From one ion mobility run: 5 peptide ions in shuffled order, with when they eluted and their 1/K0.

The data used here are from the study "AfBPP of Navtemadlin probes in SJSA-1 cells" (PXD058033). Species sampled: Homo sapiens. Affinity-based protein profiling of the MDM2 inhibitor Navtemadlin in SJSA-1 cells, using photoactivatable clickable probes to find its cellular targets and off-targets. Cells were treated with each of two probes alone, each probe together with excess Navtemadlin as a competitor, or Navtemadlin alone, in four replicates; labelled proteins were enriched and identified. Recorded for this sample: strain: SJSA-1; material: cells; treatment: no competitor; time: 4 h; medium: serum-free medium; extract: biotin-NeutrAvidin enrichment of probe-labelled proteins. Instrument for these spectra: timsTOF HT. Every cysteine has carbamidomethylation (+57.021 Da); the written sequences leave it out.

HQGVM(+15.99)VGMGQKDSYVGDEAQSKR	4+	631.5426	5.6	0.945
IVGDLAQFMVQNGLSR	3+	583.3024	18.4	0.896
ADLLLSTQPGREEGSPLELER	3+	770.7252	14.3	0.953
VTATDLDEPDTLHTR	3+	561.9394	7.8	0.893
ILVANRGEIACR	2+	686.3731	7.0	1.020